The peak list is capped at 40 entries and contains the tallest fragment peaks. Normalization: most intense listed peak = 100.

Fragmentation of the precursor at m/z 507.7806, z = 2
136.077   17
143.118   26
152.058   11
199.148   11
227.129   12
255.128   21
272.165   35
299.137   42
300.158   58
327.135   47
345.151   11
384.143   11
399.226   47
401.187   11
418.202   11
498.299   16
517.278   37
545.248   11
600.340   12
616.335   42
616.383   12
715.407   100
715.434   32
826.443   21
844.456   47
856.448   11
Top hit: [Carbamidomethyl]-LEVVVNER
Conf.: probable
Formula: C43H75N13O15; Monoisotopic mass: 1013.5506 Da; Precursor mass error: -3.9 ppm; Intensity explained: 62%; Bonds covered: 5 of 7; Precursor neutral mass: 1013.547 Da
Peak labels:
* 143.12 = a1
* 272.17 = a2
* 300.16 = b2
* 399.23 = b3
* 418.20 = y3
* 498.30 = b4
* 517.28 = y4
* 616.34 = y5
* 715.41 = y6
* 826.44 = y7-H2O
* 844.46 = y7

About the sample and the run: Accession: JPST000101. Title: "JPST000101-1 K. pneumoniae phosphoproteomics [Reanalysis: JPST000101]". Taxonomy: Klebsiella pneumoniae. The sample: extract: phosphopeptide enrichment. Protease used: trypsin. Spectra from TripleTOF 5600.